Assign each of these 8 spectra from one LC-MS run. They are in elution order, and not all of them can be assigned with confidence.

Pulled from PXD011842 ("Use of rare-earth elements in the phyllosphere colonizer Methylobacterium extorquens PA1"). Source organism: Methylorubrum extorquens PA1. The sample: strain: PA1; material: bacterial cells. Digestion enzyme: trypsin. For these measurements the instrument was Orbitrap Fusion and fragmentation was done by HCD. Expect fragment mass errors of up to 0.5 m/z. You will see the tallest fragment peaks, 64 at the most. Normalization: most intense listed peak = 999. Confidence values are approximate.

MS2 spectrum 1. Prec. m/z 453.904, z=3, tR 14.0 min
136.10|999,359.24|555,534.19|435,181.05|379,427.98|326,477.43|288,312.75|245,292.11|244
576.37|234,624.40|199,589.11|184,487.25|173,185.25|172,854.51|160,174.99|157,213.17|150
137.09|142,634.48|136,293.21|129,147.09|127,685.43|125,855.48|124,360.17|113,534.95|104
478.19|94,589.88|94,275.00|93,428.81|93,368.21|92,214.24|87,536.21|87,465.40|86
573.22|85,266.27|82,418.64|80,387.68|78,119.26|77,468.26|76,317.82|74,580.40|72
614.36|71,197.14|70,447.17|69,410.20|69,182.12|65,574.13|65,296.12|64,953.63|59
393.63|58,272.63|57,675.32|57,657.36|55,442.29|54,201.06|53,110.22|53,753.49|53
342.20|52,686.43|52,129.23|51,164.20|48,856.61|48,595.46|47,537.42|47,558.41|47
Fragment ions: none made
Leading candidate: unknown

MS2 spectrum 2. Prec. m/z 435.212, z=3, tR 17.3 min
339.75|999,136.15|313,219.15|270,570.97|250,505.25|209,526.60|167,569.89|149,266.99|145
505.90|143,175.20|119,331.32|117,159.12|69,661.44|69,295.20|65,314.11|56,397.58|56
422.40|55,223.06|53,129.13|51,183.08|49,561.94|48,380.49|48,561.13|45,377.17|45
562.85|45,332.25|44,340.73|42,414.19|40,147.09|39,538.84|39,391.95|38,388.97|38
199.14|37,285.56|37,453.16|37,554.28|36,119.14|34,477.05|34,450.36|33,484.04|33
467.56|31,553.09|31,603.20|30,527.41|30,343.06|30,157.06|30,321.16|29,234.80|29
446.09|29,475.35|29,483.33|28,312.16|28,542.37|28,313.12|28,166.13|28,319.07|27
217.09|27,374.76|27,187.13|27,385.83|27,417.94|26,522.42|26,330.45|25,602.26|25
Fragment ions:
175.20 y(1)
331.32 y(2)
339.75 y(5)²⁺
505.25 y(8)²⁺
570.97 y(9)²⁺
295.20 b(2)
266.99 a(2)
136.15 Y immonium
Leading candidate: YMSEDPIHRR
Posterior probability: 95%
Close rivals: none in contention
Calculated monoisotopic mass: 1302.6139 Da
Intensity explained: 46%

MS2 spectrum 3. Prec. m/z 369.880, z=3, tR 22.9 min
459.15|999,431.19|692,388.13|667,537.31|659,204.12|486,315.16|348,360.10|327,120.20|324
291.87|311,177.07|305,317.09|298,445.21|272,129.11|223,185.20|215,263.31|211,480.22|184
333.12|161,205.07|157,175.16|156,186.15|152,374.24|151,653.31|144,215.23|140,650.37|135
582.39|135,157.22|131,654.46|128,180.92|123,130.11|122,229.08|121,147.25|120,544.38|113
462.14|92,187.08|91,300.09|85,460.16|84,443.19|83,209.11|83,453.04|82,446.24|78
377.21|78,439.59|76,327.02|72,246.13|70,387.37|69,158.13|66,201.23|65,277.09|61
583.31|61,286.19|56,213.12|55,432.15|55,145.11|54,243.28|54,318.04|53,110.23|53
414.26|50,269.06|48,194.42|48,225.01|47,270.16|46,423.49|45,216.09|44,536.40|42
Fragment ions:
175.16 y(1)
246.13 y(2)
374.24 y(4)
445.21 y(5)
582.39 y(6)
291.87 y(6)²⁺
653.31 y(7)
213.12 b(2)
157.22 y(1)-H2O
229.08 y(2)-NH3
286.19 y(3)-NH3
185.20 a(2)
110.23 H immonium
446.24 y(5) M+1
583.31 y(6) M+1
Leading candidate: IVEIAHAAGAR
Posterior probability: 80%
Close rivals: none in contention

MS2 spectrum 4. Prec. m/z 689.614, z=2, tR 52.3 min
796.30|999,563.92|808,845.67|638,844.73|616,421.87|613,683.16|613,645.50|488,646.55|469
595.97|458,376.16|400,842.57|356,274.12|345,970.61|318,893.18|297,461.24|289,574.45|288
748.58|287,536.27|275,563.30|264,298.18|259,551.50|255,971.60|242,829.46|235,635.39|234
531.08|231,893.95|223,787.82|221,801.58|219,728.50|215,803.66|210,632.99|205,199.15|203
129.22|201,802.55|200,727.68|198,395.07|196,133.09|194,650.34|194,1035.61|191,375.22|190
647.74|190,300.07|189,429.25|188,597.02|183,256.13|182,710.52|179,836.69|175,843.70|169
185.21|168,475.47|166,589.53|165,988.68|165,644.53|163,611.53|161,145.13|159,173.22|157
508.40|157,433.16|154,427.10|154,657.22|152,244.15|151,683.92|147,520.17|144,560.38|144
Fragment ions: none made
Leading candidate: no reliable match

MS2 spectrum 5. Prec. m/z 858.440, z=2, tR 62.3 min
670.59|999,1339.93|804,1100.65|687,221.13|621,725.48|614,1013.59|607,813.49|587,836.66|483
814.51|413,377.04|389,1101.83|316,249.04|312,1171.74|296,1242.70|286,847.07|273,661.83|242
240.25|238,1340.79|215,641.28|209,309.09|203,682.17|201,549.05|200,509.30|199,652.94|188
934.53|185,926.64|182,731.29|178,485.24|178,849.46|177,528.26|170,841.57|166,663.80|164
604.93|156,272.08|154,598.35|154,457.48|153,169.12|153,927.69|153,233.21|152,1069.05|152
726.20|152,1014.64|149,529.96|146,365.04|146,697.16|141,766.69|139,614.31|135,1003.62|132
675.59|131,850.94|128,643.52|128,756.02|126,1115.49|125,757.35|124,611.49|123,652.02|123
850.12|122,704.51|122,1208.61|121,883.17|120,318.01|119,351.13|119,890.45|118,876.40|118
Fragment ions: none made
Leading candidate: unassigned

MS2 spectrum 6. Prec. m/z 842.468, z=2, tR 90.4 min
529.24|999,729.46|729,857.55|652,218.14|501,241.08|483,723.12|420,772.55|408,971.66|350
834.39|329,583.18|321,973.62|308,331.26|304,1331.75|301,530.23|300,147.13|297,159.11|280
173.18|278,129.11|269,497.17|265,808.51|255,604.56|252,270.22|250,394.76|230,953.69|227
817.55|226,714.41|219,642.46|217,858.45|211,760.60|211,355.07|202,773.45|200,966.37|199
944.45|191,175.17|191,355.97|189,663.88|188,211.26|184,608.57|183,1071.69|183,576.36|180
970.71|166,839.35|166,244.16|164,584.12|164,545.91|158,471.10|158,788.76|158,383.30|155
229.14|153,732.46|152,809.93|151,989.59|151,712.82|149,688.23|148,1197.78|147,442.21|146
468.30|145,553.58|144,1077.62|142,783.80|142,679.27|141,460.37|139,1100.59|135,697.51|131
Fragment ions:
175.17 y(1)
529.24 y(4)
642.46 y(5)
729.46 y(6)
857.55 y(7)
970.71 y(8)
714.41 b(7)
270.22 b(3)-H2O
383.30 b(4)-H2O
583.18 b(6)-H2O
173.18 a(2)
834.39 precursor-NH3²⁺
530.23 y(4) M+1
584.12 b(6)-H2O M+1
858.45 y(7) M+1
Leading candidate: VTSLAELIQSLPQER
Posterior probability: 90%
Close rivals: none in contention
Calculated monoisotopic mass: 1682.9203 Da
Intensity explained: 33%

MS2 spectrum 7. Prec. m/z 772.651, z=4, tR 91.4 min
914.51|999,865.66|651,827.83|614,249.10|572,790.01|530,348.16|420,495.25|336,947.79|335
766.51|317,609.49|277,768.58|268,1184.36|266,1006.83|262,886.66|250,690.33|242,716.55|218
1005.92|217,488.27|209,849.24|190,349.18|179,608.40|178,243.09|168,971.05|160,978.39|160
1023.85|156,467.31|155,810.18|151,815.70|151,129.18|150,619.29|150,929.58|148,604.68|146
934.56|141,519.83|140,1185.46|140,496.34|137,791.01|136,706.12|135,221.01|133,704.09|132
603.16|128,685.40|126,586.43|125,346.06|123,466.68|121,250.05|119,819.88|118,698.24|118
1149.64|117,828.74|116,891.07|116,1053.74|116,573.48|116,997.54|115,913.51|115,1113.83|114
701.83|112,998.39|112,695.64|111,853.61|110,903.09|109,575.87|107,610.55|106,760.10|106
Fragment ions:
488.27 y(4)
716.55 y(6)
886.66 y(8)
849.24 y(16)²⁺
1005.92 y(19)²⁺
766.51 y(22)³⁺
1184.36 y(23)²⁺
790.01 y(23)³⁺
827.83 y(24)³⁺
914.51 y(26)³⁺
249.10 b(2)
348.16 b(3)
495.25 b(4)
608.40 b(5)
978.39 b(9)
810.18 b(16)²⁺
603.16 y(5) or y(17)-H2O³⁺
496.34 b(4) M+1
Leading candidate: (pyro)-QHVFLIAADVADKGGITESEHAVLDELAR
Posterior probability: 99%
Close rivals: none in contention
Calculated monoisotopic mass: 3086.5673 Da
Intensity explained: 45%

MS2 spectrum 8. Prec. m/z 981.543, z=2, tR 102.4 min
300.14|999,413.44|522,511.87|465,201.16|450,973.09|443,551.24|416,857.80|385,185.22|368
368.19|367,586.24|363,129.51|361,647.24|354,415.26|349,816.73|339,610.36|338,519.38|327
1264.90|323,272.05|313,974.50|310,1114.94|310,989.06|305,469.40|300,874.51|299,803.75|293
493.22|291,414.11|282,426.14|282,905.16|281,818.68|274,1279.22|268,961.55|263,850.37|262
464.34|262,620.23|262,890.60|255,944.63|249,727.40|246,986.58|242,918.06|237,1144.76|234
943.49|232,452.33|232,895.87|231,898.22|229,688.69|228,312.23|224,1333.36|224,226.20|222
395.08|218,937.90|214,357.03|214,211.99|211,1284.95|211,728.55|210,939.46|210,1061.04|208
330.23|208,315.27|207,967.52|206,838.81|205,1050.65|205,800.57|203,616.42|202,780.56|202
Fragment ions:
464.34 y(4)
551.24 y(5)
1264.90 y(12)
201.16 b(2)
300.14 b(3)
413.44 b(4)
395.08 b(4)-H2O
272.05 a(3)
727.40 a(8)
Leading candidate: SLVIVADGTVELTLSGPYK
Posterior probability: 80%
Close rivals: none in contention